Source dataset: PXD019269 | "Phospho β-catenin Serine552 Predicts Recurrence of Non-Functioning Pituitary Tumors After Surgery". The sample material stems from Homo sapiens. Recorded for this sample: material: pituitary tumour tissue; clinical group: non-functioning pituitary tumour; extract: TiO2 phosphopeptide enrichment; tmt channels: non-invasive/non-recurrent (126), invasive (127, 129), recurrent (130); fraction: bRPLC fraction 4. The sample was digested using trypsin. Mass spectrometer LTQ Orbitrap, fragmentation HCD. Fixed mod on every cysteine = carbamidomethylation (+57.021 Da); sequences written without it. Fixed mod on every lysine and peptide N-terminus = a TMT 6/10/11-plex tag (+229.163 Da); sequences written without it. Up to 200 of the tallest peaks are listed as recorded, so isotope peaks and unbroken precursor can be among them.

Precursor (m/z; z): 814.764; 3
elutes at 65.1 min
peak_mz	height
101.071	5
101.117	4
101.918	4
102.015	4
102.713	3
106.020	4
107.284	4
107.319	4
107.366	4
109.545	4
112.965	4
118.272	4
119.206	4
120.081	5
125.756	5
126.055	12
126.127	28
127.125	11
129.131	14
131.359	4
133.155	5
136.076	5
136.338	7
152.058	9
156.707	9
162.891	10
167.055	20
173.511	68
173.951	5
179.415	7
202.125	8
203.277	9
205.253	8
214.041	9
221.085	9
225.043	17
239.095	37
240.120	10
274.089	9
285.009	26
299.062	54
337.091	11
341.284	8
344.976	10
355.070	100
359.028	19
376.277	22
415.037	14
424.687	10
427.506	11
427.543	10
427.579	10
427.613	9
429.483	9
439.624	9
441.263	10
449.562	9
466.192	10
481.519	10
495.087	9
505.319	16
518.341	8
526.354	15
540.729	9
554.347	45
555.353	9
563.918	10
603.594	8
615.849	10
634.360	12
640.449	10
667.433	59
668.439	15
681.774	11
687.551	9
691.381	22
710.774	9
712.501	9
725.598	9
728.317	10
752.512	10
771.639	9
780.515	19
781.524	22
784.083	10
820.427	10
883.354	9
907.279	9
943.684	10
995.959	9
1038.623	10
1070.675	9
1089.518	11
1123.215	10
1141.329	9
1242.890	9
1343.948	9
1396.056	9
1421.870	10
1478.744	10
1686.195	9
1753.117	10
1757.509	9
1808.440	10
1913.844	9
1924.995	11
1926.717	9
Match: GPGLIISTQEQGPDEGEEK [0.99]
Elemental formula: C99[13C]8H174N24[15N]2O38; Theoretical neutral mass: 2441.2691 Da; Intensity explained: 25%; Backbone bonds with an ion: 10 of 18; Order not fixed by the main ion series: G1-G3, S7-Q11, G12-D14
Peak identities: Q immonium = 101.071, tag reporter = 126.127, tag reporter = 127.125, tag reporter = 129.131, y1 = 376.277, b3 = 441.263, y2 = 505.319, a4 = 526.354, b4 = 554.347, b4 isotope = 555.353, y3 = 634.360, b5 = 667.433, b5 isotope = 668.439, y4 = 691.381, a6 = 752.512, b6 = 780.515, y5 = 820.427, y8 = 1089.518